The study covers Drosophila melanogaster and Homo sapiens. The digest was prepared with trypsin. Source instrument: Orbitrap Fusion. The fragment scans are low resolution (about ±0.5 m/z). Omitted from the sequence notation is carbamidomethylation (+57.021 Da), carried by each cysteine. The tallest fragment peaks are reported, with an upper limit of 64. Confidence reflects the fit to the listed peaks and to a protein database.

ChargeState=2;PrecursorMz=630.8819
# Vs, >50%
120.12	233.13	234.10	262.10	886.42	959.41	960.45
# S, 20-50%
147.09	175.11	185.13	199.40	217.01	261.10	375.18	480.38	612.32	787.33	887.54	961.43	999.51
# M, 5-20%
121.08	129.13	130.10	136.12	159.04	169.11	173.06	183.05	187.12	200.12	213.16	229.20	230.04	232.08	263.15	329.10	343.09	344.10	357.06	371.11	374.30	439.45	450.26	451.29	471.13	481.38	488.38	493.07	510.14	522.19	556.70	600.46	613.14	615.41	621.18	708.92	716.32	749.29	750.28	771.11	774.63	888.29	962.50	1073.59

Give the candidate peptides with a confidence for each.
#1 NFIVALETILK, 99%

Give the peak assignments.
120.12 (Imm-F), 147.09 (y1), 234.10 (a2), 262.10 (b2), 357.06 (b3-H2O), 375.18 (b3), 716.32 (y6), 787.33 (y7 or b7), 886.42 (y8), 887.54 (y8 M+1), 999.51 (y9)

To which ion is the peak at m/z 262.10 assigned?
Identity of m/z 262.10: b2 - the first 2 residues (NF), charge 1+.

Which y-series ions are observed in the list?
y1, y6, y8 and y9.